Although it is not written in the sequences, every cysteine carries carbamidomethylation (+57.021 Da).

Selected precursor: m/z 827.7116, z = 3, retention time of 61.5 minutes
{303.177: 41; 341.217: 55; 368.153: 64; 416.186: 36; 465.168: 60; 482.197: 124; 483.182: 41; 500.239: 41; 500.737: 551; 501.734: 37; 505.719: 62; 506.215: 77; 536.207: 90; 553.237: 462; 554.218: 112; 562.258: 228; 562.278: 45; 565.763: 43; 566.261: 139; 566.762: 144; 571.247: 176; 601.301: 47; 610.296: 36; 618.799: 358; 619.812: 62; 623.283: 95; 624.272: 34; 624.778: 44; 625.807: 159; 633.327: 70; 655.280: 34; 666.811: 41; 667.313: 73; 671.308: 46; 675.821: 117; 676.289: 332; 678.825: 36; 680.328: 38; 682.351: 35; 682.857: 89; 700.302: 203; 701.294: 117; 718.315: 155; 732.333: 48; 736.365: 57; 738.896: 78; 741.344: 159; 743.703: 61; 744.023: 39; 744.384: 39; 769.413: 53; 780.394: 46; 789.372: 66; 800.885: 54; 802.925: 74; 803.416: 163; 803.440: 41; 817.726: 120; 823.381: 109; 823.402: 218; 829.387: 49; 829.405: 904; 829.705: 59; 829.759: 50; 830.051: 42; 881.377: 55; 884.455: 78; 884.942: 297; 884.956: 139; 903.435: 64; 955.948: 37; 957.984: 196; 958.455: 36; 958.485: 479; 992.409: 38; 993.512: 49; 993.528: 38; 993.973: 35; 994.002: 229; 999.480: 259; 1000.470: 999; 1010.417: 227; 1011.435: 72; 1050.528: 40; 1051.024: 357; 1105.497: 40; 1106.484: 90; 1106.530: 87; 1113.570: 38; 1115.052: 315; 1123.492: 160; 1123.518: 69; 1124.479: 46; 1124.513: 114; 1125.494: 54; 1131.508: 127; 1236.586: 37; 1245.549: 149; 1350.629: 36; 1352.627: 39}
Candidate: EQQNAFYEILNMPNLN[+0.9840]EEQR
Posterior probability: 95%
Chemical formula: C106H161N29O38S
Backbone bonds with an ion: 10 of 19
Source protein: Immunoglobulin G-binding protein A (spa, P38507)
Position in protein: 161-180
Protein's organism: Staphylococcus aureus
What each peak is:
y2 303.18
y5 676.29
y6 789.37
y8 1000.47
y8++ 500.74
y9 1131.51
y9++ 566.26
y10 1245.55
y10++ 623.28
y12++ 736.37
y13++ 800.89
y15++ 955.95
b5 571.25
b6 718.32
b7 881.38
b8 1010.42
b10 1236.59
b11 1350.63
y11-NH3++ 671.31
b3-H2O 368.15
b4-H2O 482.20
b4-NH3 483.18
b5-H2O 553.24
b5-NH3 554.22
b6-H2O 700.30
b6-NH3 701.29
b8-H2O 992.41
b9-H2O 1105.50
b9-NH3 1106.48
internal-ILN 341.22
y9++ 13C 566.76

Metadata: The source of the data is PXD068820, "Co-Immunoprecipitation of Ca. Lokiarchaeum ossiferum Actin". The sample was taken from Candidatus Lokiarchaeum ossiferum. Sample conditions: material: formaldehyde-crosslinked cell lysate; treatment: anti-Lokiactin antibody pull-down; extract: immunoprecipitation, on-bead digest. The digest was prepared with trypsin. Mass spectrometer used: timsTOF HT.